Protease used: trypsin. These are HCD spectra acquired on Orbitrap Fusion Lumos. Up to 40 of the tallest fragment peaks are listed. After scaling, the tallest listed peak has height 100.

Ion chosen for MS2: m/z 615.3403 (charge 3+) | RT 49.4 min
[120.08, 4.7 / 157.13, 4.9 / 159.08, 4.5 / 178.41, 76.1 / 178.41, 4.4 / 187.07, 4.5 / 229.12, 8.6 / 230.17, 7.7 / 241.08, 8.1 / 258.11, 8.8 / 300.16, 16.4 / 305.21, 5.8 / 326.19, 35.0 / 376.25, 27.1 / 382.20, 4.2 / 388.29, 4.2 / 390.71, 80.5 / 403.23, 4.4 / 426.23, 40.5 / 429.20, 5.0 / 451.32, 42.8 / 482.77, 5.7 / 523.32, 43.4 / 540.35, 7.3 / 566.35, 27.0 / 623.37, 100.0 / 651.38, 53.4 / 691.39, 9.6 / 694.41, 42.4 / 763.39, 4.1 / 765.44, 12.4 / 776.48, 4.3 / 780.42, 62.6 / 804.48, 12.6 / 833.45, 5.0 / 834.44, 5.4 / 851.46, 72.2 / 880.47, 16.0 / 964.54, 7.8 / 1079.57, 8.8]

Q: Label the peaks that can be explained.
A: immonium F (120.08); internal-DA-CO (159.08); internal-DA (187.07); internal-LD (229.12); internal-QE (258.11); internal-ALD (300.16); tag ion (305.21); b1 (376.25); internal-EALD (429.20); y1 (451.32); b2 (523.32); y2 (566.35); y3 (623.37); b3 (651.38); y4 (694.41); b4-NH3 (763.39); y5 (765.44); b4 (780.42); b5-H2O (833.45); b5-NH3 (834.44); b5 (851.46); y6 (880.47); b6 (964.54); b7 (1079.57)

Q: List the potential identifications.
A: {"(tmtpro)-AFQEALDAAGDK(tmtpro)": "high, 99%"}